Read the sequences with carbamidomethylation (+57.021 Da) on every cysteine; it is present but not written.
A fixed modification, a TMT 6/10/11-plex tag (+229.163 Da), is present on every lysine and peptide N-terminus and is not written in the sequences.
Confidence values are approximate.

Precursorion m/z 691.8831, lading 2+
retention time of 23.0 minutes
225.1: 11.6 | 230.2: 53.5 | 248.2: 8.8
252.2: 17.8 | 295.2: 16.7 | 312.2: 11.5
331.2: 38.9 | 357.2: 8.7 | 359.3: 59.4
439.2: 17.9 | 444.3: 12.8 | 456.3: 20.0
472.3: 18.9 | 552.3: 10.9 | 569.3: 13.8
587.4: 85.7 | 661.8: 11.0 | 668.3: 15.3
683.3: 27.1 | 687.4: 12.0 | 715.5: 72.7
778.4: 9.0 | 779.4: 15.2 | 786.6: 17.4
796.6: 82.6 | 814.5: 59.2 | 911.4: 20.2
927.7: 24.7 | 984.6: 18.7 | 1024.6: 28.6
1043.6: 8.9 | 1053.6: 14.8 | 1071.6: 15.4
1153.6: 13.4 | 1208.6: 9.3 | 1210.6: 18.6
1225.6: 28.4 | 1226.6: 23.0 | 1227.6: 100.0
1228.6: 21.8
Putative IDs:
#1 EIDQVIGSHR 99%
PTMs: only the fixed ones
Molecular formula: C56[13C]4H100N17[15N]O19
Calculated mass: 1381.7517 Da
Precursor mass error: -0.0 ppm
Cleavages seen: 9 of 9
Order taken from the database: none
Assigned peaks: 312.2: y2, 456.3: y4, 668.3: y6, 796.6: y7, 911.4: y8, 1024.6: y9, 359.3: b1, 472.3: b2, 587.4: b3, 715.5: b4, 814.5: b5, 927.7: b6, 984.6: b7, 1071.6: b8, 1208.6: b9, 295.2: y2-NH3, 439.2: y4-NH3, 552.3: y5-NH3, 778.4: y7-H2O, 779.4: y7-NH3, 1053.6: b8-H2O, 331.2: a1, 444.3: a2, 687.4: a4, 1043.6: a8, 569.3: y5 or b3-H2O

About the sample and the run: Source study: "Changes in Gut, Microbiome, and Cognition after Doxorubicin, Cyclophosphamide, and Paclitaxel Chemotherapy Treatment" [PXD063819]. The sample derives from Mus musculus. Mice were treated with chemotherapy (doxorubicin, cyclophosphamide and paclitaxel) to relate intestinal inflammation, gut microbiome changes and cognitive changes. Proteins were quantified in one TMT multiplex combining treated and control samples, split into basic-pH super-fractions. The sample was digested using trypsin. For these measurements the instrument was Orbitrap Eclipse. Fragment m/z values are accurate only to about 0.5.